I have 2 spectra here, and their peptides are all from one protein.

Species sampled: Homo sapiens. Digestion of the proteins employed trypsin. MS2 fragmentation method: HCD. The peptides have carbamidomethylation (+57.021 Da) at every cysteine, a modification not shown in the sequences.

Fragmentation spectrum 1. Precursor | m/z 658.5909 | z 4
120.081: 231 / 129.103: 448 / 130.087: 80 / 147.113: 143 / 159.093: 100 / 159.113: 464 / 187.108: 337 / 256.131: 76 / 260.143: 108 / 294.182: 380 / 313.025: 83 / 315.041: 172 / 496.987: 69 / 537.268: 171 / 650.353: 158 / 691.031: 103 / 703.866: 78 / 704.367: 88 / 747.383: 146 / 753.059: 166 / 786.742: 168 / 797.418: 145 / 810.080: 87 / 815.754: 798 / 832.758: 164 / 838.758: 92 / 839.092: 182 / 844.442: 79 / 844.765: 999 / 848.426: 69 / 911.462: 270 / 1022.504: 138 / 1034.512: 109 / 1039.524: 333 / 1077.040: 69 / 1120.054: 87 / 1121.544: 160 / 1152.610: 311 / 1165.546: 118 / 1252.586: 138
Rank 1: VSSTWLRDFQMKIQNFLNEFK
ID confidence: confident
Explained peaks: 844.765 y20+++, 815.754 y19+++, 159.113 a2, 129.103 y1-H2O, 294.182 y2, 187.108 b2, 1039.524 y8, 1152.610 y9, 911.462 y7, 120.081 F immonium, 537.268 y4, 786.742 y18+++, 753.059 y17+++, 650.353 y5, 797.418 y6, 147.113 y1, 1022.504 y8-NH3, 260.143 internal MK, 691.031 y16+++, 159.093 W immonium, 130.087 y1-NH3, 256.131 b3-H2O

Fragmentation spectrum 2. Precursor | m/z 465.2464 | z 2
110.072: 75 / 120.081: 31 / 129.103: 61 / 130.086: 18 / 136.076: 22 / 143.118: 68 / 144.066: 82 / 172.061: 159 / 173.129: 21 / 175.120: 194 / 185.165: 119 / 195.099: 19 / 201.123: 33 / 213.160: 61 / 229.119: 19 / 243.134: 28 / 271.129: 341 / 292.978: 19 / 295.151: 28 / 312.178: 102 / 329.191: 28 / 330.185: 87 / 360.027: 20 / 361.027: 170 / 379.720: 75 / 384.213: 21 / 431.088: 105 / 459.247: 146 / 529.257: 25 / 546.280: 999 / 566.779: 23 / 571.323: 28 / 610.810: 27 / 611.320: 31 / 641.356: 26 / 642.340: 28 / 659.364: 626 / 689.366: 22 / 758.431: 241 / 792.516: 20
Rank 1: (ac)-EVLSFHR
ID confidence: confident
Explained peaks: 546.280 y4, 659.364 y5, 271.129 b2, 758.431 y6, 175.120 y1, 172.061 b1, 459.247 y3, 185.165 internal VL-CO, 312.178 y2, 330.185 y5++, 144.066 a1, 110.072 H immonium, 379.720 y6++, 213.160 internal VL, 201.123 internal LS, 120.081 F immonium, 243.134 a2, 295.151 y2-NH3, 642.340 y5-NH3, 641.356 y5-H2O, 529.257 y4-NH3, 173.129 internal LS-CO, 384.213 b3

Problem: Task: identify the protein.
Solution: Uncharacterized protein CXorf38 (CXorf38, Q8TB03).

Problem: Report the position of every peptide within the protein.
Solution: EVLSFHR (39-45), VSSTWLRDFQMKIQNFLNEFK (173-193).

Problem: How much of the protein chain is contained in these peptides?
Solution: covered=28; length=319 residues; coverage=9%